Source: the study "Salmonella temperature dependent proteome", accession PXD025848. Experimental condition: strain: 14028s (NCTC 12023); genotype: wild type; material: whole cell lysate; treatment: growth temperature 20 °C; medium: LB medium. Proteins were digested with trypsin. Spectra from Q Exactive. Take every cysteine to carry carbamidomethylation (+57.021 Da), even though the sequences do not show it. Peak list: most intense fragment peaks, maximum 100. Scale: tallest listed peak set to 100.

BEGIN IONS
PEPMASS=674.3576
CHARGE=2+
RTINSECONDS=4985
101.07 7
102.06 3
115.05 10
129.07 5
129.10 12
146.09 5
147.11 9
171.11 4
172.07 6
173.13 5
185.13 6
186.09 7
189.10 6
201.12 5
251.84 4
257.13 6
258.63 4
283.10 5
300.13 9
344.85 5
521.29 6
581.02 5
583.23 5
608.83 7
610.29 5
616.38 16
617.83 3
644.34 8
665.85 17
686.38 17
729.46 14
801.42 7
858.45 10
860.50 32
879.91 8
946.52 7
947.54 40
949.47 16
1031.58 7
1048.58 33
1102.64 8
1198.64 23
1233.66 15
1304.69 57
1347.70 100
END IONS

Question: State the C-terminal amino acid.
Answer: Lysine (K)

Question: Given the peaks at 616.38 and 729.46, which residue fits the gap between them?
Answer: It works out to 113.08, which fits leucine or isoleucine (L/I) (residue mass 113.08).

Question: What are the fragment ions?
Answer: y1 +K 147.11; y5 616.38; y6 +I 729.46; y7 +M 860.50; y8 +S 947.54; y9 +T 1048.58; y11 +GQ 1233.66; b1 +[+43.0058]-A 115.05; b2 +G 172.07; b3 +Q 300.13; y1-H2O 129.10; y11-NH3++ 608.83; b3-NH3 283.10; p-NH3++ 665.85; p 1347.70; immonium Q 101.07; immonium E 102.06

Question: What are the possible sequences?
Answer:
#1 [+43.0058]-AGQTSMIARLEK (85%)

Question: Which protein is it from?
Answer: Fructose-bisphosphate aldolase (fba, A0A0F6B6G8, Salmonella typhimurium), residues 337 to 348 (not unique: other genes encoding it, 8).